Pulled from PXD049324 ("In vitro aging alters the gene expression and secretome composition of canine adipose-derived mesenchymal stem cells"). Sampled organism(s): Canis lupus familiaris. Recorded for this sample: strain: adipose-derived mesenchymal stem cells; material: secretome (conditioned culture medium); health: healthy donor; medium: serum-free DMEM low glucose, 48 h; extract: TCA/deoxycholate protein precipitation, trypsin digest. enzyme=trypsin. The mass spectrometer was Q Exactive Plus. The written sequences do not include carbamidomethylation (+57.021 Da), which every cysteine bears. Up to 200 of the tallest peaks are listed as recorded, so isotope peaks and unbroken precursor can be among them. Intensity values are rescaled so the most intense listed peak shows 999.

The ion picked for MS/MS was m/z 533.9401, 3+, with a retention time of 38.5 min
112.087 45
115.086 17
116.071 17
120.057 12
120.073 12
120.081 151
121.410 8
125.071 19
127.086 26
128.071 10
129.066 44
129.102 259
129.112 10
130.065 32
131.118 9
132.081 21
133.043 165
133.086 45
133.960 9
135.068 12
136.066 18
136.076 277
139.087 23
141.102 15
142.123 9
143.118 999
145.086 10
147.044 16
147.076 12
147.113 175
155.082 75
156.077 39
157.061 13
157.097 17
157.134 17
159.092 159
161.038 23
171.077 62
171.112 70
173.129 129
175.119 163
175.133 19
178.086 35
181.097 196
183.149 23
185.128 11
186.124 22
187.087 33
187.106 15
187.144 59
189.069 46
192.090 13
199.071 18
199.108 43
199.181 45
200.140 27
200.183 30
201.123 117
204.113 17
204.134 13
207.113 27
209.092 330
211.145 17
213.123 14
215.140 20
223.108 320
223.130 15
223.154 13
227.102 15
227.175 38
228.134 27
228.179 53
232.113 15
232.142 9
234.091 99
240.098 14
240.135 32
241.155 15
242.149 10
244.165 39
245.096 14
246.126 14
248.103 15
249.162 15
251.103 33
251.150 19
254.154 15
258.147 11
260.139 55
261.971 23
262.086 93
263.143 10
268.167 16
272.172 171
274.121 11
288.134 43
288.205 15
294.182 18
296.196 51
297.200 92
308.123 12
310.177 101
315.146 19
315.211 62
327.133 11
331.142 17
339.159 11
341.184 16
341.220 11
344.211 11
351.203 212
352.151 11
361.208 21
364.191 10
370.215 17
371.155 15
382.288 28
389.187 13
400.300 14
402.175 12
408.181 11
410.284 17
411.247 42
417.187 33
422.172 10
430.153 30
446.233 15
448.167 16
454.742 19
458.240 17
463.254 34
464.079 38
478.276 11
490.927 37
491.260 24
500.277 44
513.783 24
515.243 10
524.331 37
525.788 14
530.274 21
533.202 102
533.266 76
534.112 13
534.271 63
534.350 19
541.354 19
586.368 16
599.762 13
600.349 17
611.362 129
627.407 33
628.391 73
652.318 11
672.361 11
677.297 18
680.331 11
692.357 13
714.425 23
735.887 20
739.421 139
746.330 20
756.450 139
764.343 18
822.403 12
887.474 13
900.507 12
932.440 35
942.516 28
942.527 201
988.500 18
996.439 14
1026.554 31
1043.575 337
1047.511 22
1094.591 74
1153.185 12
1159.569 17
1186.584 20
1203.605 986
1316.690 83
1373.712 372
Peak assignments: 112.087 -> immonium R-NH3 | 129.112 -> immonium R | 133.043 -> immonium C(cam) | 159.092 -> immonium W | 175.119 -> y1 | 199.108 -> a2 | 209.092 -> b2-H2O | 227.102 -> b2 | 268.167 -> internal PGI | 272.172 -> y2 | 331.142 -> internal GIC | 370.215 -> y6-NH3(2+) | 402.175 -> internal WQS | 411.247 -> y3-NH3 | 430.153 -> internal CTW-H2O | 448.167 -> internal CTW | 463.254 -> y7-NH3(2+) | 490.927 -> y12(3+) | 491.260 -> y12(3+) 13C | 513.783 -> y8-NH3(2+) | 524.331 -> y4-NH3 | 541.354 -> y4 | 611.362 -> y5-NH3 | 628.391 -> y5 | 735.887 -> y12(2+) | 739.421 -> y6-NH3 | 756.450 -> y6 | 942.527 -> y7 | 1026.554 -> y8-NH3 | 1043.575 -> y8 | 1186.584 -> y9-NH3 | 1203.605 -> y9 | 1316.690 -> y10 | 1373.712 -> y11
Candidate sequences:
#1 EPGICTWQSLRPR (very strong)
Precursor error: -0.2 ppm
Intensity explained: 38%
Backbone bonds with an ion: 11 of 12
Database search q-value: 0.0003
Observed mass: 1598.798 Da
Residues the ladder does not order: L10-R11